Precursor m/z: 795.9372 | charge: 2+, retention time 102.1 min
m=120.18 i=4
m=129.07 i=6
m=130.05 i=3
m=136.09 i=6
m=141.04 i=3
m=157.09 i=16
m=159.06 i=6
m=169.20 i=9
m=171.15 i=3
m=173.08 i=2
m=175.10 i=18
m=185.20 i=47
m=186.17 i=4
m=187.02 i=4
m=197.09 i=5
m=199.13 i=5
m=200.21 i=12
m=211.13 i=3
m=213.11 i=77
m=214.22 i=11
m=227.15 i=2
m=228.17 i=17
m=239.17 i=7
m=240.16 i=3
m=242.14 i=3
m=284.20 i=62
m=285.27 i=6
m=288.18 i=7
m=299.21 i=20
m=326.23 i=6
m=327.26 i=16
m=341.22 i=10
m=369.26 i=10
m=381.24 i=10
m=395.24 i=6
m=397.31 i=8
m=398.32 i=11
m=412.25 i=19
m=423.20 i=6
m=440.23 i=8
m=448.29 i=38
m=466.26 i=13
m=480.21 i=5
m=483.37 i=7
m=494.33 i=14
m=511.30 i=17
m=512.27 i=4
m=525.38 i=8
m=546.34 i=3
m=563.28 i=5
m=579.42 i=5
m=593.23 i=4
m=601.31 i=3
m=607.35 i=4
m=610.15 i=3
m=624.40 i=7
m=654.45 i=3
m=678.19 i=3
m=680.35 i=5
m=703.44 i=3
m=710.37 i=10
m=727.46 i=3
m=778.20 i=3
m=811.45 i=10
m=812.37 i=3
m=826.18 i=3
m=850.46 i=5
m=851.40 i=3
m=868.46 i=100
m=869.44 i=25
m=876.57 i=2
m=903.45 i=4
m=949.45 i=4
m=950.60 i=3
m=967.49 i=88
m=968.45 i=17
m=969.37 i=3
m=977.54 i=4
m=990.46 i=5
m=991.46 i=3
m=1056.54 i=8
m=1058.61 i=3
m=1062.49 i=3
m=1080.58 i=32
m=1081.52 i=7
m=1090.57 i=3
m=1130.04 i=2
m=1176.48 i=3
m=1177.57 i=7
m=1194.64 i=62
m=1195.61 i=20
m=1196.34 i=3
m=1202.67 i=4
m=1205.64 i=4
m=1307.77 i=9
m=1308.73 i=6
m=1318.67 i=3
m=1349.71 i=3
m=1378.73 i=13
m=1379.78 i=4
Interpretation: VLAINLVGTFDC[Carbamidomethyl]IR (prob. 99%)
Mods: carbamidomethylation on C12 | Calculated monoisotopic mass: 1589.8599 Da | Precursor error: -0.1 ppm | Bonds covered: 12 of 13 | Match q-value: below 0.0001 | Order taken from the database: V1-L2
Fragment assignments: immonium F at 120.18; y1-H2O at 157.09; y1 at 175.10; a2 at 185.20; b2 at 213.11; b3 at 284.20; y2 at 288.18; a4 at 369.26; b4 at 397.31; y3 at 448.29; a5 at 483.37; b5-NH3 at 494.33; b5 at 511.30; b5 13C at 512.27; y4-NH3 at 546.34; y4 at 563.28; b6-NH3 at 607.35; b6 at 624.40; y11++ at 654.45; y5 at 710.37; y6 at 811.45; y6 13C at 812.37; y7-H2O at 850.46; y7 at 868.46; y7 13C at 869.44; y8-H2O at 949.45; y8-H2O 13C at 950.60; y8 at 967.49; y8 13C at 968.45; y9-H2O at 1062.49; y9 at 1080.58; y9 13C at 1081.52; y10-NH3 at 1177.57; y10 at 1194.64; y10 13C at 1195.61; y11 at 1307.77; y11 13C at 1308.73; y12 at 1378.73; y12 13C at 1379.78

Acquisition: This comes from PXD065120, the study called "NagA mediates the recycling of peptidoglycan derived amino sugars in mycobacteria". The sample was prepared from Mycolicibacterium smegmatis. Sample details: material: whole cells; medium: Middlebrook 7H9; time: mid-exponential phase (OD600 0.8); genotype: wild type. The sample was digested using trypsin. Spectra were acquired on Orbitrap Fusion. MS2 resolution: low (0.5 m/z tolerance).